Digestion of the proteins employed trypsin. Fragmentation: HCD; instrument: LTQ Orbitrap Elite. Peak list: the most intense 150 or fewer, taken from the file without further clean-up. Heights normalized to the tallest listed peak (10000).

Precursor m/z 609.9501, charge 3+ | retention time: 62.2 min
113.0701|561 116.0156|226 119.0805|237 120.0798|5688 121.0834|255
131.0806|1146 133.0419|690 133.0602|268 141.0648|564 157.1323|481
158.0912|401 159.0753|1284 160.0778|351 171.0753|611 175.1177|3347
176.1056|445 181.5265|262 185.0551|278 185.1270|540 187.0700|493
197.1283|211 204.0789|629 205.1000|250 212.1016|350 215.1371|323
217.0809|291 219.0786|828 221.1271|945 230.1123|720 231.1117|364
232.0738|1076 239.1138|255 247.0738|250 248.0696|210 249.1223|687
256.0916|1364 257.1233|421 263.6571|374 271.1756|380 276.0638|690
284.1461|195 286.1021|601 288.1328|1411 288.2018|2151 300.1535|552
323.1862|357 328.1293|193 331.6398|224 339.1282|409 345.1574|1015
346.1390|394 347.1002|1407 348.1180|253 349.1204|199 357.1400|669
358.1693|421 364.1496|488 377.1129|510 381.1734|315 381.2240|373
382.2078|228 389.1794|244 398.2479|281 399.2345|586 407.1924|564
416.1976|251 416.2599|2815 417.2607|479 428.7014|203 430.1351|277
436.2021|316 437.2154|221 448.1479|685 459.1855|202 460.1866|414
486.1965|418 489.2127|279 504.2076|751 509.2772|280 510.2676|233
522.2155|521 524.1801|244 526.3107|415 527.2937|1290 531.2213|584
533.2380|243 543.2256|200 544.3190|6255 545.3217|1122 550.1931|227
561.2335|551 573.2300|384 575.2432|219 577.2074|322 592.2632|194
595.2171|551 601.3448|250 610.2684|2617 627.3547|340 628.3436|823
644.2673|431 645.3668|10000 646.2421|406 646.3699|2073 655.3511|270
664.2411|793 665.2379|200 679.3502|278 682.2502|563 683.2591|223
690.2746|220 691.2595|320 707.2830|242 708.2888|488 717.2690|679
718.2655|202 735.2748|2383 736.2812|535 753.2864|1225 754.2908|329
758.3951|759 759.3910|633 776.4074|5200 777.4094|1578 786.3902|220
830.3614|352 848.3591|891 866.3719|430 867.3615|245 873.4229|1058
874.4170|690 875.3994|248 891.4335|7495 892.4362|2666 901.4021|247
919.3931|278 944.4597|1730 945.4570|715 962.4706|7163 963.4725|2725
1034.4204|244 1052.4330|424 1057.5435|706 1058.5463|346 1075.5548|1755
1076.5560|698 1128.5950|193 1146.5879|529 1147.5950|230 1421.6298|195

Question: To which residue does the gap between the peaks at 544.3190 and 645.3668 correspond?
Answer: A residue mass of 101.0477, that of threonine (T), matches the observed gap of 101.0478.

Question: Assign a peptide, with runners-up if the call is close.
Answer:
  GTFTDC(+57.02)ALAN(+0.98)MTQQIR [confident]

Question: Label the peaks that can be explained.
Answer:
m/z 175.12: y1 +R
m/z 288.20: y2 +I
m/z 416.26: y3 +Q
m/z 544.32: y4 +Q
m/z 645.37: y5 +T
m/z 323.19: y5^2+
m/z 776.41: y6 +M
m/z 891.43: y7 +N(+0.98)
m/z 962.47: y8 +A
m/z 1075.55: y9 +L
m/z 1146.59: y10 +A
m/z 159.08: b2 +GT
m/z 407.19: b4 +FT
m/z 522.22: b5 +D
m/z 682.25: b6 +C(+57.02)
m/z 753.29: b7 +A
m/z 866.37: b8 +L
m/z 1052.43: b10 +AN(+0.98)
m/z 158.09: y1-NH3
m/z 271.18: y2-NH3
m/z 398.25: y3-H2O
m/z 399.23: y3-NH3
m/z 526.31: y4-H2O
m/z 527.29: y4-NH3
m/z 627.35: y5-H2O
m/z 628.34: y5-NH3
m/z 758.40: y6-H2O
m/z 873.42: y7-H2O
m/z 437.22: y7-H2O^2+
m/z 944.46: y8-H2O
m/z 1057.54: y9-H2O
m/z 141.06: b2-H2O
m/z 288.13: b3-H2O
m/z 389.18: b4-H2O
m/z 504.21: b5-H2O
m/z 664.24: b6-H2O
m/z 735.27: b7-H2O
m/z 848.36: b8-H2O
m/z 919.39: b9-H2O
m/z 1034.42: b10-H2O
m/z 131.08: a2
m/z 157.13: internal AL-CO
m/z 185.13: internal AL
m/z 187.07: internal AN(+0.98)
m/z 204.08: internal C(+57.02)A-CO
m/z 212.10: internal TQ-H2O
m/z 217.08: internal TD
m/z 219.08: internal N(+0.98)M-CO
m/z 221.13: internal TF-CO
m/z 230.11: internal TQ
m/z 231.11: internal TF-H2O
m/z 232.07: internal C(+57.02)A
m/z 247.07: internal N(+0.98)M
m/z 248.07: internal DC(+57.02)-CO
m/z 249.12: internal TF
m/z 257.12: internal QQ
m/z 276.06: internal DC(+57.02)
m/z 300.15: internal LAN(+0.98)
m/z 345.16: internal C(+57.02)AL
m/z 346.14: internal FTD-H2O
m/z 347.10: internal DC(+57.02)A
m/z 358.17: internal TQQ
m/z 364.15: internal FTD
m/z 377.11: internal TDC(+57.02)
m/z 416.20: internal C(+57.02)ALA
m/z 448.15: internal TDC(+57.02)A
m/z 460.19: internal DC(+57.02)AL
m/z 489.21: internal MTQQ
m/z 524.18: internal FTDC(+57.02)
m/z 120.08: immonium F
m/z 133.04: immonium C(cam)
m/z 121.08: immonium F 13C
m/z 160.08: b2 13C
m/z 417.26: y3 13C
m/z 545.32: y4 13C
m/z 646.37: y5 13C
m/z 683.26: b6 13C
m/z 736.28: b7-H2O 13C
m/z 754.29: b7 13C
m/z 777.41: y6 13C
m/z 892.44: y7 13C
m/z 945.46: y8-H2O 13C
m/z 963.47: y8 13C
m/z 1058.55: y9-H2O 13C
m/z 1076.56: y9 13C
m/z 1147.60: y10 13C

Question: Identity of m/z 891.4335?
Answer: m/z 891.4335 represents y7, namely the last 7 residues (NMTQQIR), charge 1+.

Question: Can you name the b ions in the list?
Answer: b2, b4, b5, b6, b7, b8 and b10.